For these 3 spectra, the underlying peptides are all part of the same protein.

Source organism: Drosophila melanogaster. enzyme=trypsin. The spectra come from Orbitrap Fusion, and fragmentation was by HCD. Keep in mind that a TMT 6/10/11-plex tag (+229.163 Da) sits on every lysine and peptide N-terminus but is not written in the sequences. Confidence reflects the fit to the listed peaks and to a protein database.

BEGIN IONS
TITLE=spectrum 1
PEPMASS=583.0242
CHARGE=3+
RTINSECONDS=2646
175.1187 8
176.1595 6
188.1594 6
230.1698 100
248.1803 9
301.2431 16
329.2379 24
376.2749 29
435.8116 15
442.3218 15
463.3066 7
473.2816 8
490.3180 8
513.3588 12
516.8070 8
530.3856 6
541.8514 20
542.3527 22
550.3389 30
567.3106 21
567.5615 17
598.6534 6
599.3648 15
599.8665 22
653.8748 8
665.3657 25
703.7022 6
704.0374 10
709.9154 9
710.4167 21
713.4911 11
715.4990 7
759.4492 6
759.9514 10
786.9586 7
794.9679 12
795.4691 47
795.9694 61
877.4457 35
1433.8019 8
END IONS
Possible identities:
  VLAKPDDSSK	0.99
Annotation:
intact tag: 230.1698
a1: 301.2431
b1: 329.2379
y1: 376.2749
b4(2+): 435.8116
b2: 442.3218
y2: 463.3066
b3: 513.3588
b6(2+): 541.8514
b6(2+) 13C: 542.3527
y3: 550.3389
b7(2+): 599.3648
b7(2+) 13C: 599.8665
y4: 665.3657
y9(2+): 709.9154
y6: 877.4457

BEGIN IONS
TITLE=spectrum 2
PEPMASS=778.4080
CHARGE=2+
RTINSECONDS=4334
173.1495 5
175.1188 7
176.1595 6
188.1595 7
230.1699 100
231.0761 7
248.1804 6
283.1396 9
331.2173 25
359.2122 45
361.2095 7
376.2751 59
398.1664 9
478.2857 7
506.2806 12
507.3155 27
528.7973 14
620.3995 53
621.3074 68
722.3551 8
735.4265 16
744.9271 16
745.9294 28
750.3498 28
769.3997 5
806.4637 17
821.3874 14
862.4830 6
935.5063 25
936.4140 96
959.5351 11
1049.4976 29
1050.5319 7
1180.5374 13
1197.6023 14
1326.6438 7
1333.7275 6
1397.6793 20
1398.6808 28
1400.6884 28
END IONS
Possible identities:
  EFDEADLMK	0.99
Annotation:
intact tag: 230.1699
a1: 331.2173
b1: 359.2122
y1: 376.2751
a2: 478.2857
b2: 506.2806
y2: 507.3155
y3: 620.3995
b3: 621.3074
a4: 722.3551
y4: 735.4265
b4: 750.3498
precursor-H2O(2+): 769.3997
y5: 806.4637
b5: 821.3874
y6: 935.5063
b6: 936.4140
b7: 1049.4976
y7: 1050.5319
b8: 1180.5374
y8: 1197.6023

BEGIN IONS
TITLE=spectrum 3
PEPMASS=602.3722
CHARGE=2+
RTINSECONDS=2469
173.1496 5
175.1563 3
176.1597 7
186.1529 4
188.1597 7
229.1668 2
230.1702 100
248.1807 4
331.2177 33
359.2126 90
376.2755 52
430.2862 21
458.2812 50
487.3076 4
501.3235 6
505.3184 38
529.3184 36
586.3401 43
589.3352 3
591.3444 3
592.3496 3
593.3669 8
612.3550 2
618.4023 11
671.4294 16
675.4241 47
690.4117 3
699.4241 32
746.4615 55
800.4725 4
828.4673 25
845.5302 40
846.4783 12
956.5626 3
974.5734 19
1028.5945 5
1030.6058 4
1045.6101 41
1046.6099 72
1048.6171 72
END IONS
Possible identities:
  EVAGIEK	0.99
Annotation:
intact tag: 230.1702
a1: 331.2177
b1: 359.2126
y1: 376.2755
a2: 430.2862
b2: 458.2812
y2-H2O: 487.3076
a3: 501.3235
y2: 505.3184
b3: 529.3184
b4: 586.3401
precursor-H2O(2+): 593.3669
y3: 618.4023
a5: 671.4294
y4: 675.4241
b5: 699.4241
y5: 746.4615
a6: 800.4725
b6: 828.4673
y6: 845.5302

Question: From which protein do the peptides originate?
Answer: Ankyrin 2, isoform U (Ank2, M9MRX4).